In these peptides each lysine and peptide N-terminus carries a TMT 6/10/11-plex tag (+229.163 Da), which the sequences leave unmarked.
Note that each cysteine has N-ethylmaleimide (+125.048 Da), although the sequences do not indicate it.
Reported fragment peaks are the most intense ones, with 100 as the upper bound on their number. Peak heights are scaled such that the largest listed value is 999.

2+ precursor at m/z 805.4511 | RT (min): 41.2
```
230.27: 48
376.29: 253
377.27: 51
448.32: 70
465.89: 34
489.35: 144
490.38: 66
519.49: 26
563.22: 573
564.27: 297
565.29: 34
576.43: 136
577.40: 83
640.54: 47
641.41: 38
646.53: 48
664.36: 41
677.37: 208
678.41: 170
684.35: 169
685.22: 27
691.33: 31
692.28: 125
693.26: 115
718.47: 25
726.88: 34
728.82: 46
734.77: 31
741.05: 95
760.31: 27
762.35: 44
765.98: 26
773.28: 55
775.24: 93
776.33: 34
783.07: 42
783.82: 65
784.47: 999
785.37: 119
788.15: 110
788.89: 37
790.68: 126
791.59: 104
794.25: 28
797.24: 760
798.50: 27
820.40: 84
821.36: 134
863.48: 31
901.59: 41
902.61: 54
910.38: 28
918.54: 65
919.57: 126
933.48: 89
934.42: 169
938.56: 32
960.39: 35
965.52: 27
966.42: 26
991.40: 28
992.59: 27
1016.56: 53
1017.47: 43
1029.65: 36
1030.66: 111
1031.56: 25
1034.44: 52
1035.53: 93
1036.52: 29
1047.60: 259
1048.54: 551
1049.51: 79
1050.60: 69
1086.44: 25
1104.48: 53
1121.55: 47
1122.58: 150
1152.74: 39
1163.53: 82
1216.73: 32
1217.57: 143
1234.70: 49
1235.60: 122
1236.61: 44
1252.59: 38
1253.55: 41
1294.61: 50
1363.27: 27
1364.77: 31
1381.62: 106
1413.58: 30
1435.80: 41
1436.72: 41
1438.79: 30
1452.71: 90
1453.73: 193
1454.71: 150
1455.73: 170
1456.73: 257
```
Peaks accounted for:
376.29 → y1
489.35 → y2
576.43 → y3
677.37 → y4
790.68 → y5
918.54 → y6
1047.60 → y7
448.32 → b2
563.22 → b3
692.28 → b4
820.40 → b5
933.48 → b6
1034.44 → b7
1121.55 → b8
1234.70 → b9
901.59 → y6-NH3
1029.65 → y7-H2O
1030.66 → y7-NH3
1016.56 → b7-H2O
1104.48 → b8-NH3
1217.57 → b9-NH3
664.36 → a4
797.24 → parent-NH3++
377.27 → y1 iso1
1031.56 → y7-NH3 iso1
Putative peptide: SMDEQLTSLK
Est. probability: 0.99
Other contenders: none found
Elemental formula: C63[13C]8H122N14[15N]2O23S
Precursor error: +4.8 ppm
Explained intensity: 35%
Bond coverage: 8 of 9
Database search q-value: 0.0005

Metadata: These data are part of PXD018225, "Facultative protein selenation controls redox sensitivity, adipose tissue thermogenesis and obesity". The biological material was derived from Mus musculus. The peptides result from digestion with trypsin. Fragmentation was carried out by CID, with LTQ Orbitrap Velos as the instrument. Low-resolution MS/MS; allow 0.5 m/z on fragment masses.